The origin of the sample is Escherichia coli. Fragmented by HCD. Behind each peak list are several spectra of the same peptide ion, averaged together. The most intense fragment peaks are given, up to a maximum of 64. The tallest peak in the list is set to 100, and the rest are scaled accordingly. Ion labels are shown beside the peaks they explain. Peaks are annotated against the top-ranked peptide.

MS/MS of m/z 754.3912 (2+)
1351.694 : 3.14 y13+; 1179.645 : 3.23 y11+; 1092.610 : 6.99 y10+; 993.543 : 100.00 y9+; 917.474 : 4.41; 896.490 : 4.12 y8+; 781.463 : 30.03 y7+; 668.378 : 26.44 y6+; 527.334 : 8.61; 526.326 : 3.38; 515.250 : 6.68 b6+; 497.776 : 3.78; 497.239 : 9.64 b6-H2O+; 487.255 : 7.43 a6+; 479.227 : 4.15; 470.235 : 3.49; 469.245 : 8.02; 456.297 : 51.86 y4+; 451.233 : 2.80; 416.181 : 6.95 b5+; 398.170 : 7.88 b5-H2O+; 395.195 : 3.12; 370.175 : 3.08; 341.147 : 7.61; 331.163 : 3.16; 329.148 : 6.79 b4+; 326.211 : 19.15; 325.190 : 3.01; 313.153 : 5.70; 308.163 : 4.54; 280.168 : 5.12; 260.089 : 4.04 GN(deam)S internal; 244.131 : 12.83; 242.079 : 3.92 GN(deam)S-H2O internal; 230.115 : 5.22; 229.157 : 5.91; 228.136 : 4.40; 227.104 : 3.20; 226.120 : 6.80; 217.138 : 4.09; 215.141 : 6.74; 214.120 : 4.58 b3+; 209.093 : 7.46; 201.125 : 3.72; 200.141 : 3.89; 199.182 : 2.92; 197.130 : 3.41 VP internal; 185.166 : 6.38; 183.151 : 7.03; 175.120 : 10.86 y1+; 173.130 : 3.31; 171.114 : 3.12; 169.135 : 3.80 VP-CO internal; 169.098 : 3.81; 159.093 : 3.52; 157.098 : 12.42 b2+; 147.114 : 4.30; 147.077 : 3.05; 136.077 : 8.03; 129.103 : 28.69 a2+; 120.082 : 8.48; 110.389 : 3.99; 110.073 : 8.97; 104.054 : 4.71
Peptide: GVGN(deam)SVPDIPDPIAR
Match probability: 99%
PTMs: deamidation on N4
Formula: C65H106N18O23
Monoisotopic mass: 1506.7678 Da
Order not fixed by the main ion series: G1-V2, P10-D11, P12-A14